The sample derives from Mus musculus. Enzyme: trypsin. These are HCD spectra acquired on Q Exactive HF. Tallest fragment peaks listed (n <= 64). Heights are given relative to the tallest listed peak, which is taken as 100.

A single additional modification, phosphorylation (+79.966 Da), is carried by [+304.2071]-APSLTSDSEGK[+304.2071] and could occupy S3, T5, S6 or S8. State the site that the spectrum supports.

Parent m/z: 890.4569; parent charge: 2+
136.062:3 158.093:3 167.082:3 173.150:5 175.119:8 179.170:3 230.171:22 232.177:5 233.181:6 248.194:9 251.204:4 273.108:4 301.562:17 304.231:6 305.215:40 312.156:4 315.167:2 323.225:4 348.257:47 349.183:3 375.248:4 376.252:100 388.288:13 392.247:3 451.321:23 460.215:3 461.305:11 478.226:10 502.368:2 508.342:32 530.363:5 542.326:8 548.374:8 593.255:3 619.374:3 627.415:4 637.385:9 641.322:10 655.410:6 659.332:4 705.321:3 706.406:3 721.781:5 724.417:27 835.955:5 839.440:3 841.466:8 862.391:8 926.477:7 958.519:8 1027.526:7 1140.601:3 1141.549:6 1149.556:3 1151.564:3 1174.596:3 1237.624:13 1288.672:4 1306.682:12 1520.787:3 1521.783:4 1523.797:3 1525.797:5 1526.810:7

The modification must be on S3, not on T5, to fit y7 at 1027.526 and y8 at 1140.601. On the basis of y6 at 926.477, y7 at 1027.526 and y8 at 1140.601, the site that fits is S3, not S6. y4 at 724.417, y6 at 926.477 and y7 at 1027.526 can be explained by S3 but not by S8. [+304.2071]-APS[+79.9663]LTSDSEGK[+304.2071], modified at S3.

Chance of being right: 99%
Peak assignments:
mz,ion
305.215,tag ion
348.257,a1
376.252,b1
451.321,y1
508.342,y2
542.326,b3-H3PO4
619.374,y3-H2O
637.385,y3
655.410,b4-H3PO4
706.406,y4-H2O
724.417,y4
839.440,y5
841.466,precursor-H3PO4++
926.477,y6
958.519,b7-H3PO4
1027.526,y7
1140.601,y8
1174.596,b9-H3PO4
1306.682,y10-H3PO4